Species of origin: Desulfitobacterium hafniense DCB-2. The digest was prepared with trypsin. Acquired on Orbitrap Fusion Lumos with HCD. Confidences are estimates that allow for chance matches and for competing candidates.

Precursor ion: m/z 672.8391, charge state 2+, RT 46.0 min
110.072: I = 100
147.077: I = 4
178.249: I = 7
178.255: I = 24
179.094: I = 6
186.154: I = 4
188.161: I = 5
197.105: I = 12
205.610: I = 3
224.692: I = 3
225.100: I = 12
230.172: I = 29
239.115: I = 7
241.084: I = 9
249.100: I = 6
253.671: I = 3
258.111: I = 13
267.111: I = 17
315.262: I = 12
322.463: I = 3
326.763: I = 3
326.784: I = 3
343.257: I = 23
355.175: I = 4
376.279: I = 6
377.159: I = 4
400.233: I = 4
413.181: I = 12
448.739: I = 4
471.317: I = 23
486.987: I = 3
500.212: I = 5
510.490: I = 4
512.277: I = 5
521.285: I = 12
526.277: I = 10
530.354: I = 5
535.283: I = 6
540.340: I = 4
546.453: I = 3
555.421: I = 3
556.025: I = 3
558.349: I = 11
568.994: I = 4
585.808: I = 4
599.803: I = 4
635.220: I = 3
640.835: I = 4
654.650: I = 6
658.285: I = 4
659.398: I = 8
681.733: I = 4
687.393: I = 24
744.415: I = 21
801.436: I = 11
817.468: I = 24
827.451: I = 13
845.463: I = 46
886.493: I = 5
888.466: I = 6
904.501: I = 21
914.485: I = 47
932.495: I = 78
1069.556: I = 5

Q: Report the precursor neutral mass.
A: 1343.664 Da, found by subtracting 1.00728 from the m/z and multiplying the difference by 2.

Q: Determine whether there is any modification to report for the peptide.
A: Yes, it bears a TMT 6/10/11-plex tag on the N-terminus.

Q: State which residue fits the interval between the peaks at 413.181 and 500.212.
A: Measured gap 87.031 versus residue mass 87.032: a match to serine (S).

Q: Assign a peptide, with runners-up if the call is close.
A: {"(+229.16)-IQSEGTSHEQ": "99%"}

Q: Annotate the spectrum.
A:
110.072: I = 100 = imm. H
147.077: I = 4 = y1
178.249: I = 7 = ?
178.255: I = 24 = ?
179.094: I = 6 = ?
186.154: I = 4 = ?
188.161: I = 5 = ?
197.105: I = 12 = internal SH-CO
205.610: I = 3 = ?
224.692: I = 3 = ?
225.100: I = 12 = internal SH
230.172: I = 29 = intact tag
239.115: I = 7 = internal HE-CO
241.084: I = 9 = ?
249.100: I = 6 = internal HE-H2O
253.671: I = 3 = ?
258.111: I = 13 = y2-H2O
267.111: I = 17 = internal HE
315.262: I = 12 = a1
322.463: I = 3 = ?
326.763: I = 3 = ?
326.784: I = 3 = ?
343.257: I = 23 = b1
355.175: I = 4 = ?
376.279: I = 6 = ?
377.159: I = 4 = ?
400.233: I = 4 = ?
413.181: I = 12 = y3
448.739: I = 4 = ?
471.317: I = 23 = b2
486.987: I = 3 = ?
500.212: I = 5 = y4
510.490: I = 4 = ?
512.277: I = 5 = ?
521.285: I = 12 = ?
526.277: I = 10 = b8-H2O²⁺
530.354: I = 5 = a3
535.283: I = 6 = b8²⁺
540.340: I = 4 = b3-H2O
546.453: I = 3 = ?
555.421: I = 3 = ?
556.025: I = 3 = ?
558.349: I = 11 = b3
568.994: I = 4 = ?
585.808: I = 4 = ?
599.803: I = 4 = b9²⁺
635.220: I = 3 = ?
640.835: I = 4 = ?
654.650: I = 6 = ?
658.285: I = 4 = y6
659.398: I = 8 = a4
681.733: I = 4 = ?
687.393: I = 24 = b4
744.415: I = 21 = b5
801.436: I = 11 = ?
817.468: I = 24 = a6
827.451: I = 13 = b6-H2O
845.463: I = 46 = b6
886.493: I = 5 = ?
888.466: I = 6 = ?
904.501: I = 21 = a7
914.485: I = 47 = b7-H2O
932.495: I = 78 = b7
1069.556: I = 5 = b8

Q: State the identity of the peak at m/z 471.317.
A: m/z 471.317 represents b2, namely the first 2 residues (IQ), charge 1+.